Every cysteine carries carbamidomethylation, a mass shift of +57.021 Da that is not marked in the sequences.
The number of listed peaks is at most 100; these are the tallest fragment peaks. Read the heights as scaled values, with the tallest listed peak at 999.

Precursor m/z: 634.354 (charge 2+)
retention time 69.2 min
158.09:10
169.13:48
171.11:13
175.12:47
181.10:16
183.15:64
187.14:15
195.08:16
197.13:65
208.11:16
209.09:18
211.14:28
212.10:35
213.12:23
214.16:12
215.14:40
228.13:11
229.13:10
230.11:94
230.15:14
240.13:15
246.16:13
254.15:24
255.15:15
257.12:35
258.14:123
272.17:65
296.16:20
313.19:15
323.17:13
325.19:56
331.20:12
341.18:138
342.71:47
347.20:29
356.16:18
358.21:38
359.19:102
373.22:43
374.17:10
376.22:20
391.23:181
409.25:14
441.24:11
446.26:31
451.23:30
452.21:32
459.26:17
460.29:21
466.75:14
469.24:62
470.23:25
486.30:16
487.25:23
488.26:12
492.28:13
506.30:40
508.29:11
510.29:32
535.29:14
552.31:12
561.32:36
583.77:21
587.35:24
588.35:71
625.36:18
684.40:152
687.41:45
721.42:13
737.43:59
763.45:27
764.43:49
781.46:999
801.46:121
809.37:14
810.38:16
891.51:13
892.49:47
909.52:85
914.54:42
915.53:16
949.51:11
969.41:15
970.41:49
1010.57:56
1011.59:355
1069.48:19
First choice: SGLTQPPTLTPR
Match probability: 99%
Other candidates: -
PTMs: none
Chemical formula: C55H94N16O18
Share of listed intensity explained: 63%
Order not fixed by the main ion series: S1-L3
Matched peaks: y1-NH3+ (158.09); internal GL (171.11); y1+ (175.12); internal LT-CO (187.14); internal LT-H2O (197.13); internal TQ-H2O (212.10); internal LT (215.14); internal TQ (230.11); a3+ (230.15); b3-H2O+ (240.13); y2-NH3+ (255.15); b3+ (258.14); y2+ (272.17); internal PPT (296.16); internal QPP (323.17); a4+ (331.20); b4-H2O+ (341.18); y6++ (342.71); b4+ (359.19); y3+ (373.22); y7++ (391.23); internal PPTL (409.25); y8-H2O++ (446.26); a5+ (459.26); b5-H2O+ (469.24); b5-NH3+ (470.23); y4+ (486.30); b5+ (487.25); internal PPTLT (510.29); y5+ (587.35); y6+ (684.40); y7-H2O+ (763.45); y7-NH3+ (764.43); y7+ (781.46); y8-H2O+ (891.51); y8-NH3+ (892.49); y8+ (909.52); y9+ (1010.57)

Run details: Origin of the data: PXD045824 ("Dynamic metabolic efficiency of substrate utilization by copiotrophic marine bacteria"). The study's record names Alteromonas macleodii and Ruegeria pomeroyi DSS-3. Sample conditions: strain: DSS-3; material: cells; medium: acetate. Peptides were generated by digestion with trypsin. The measurements were made on Orbitrap Fusion.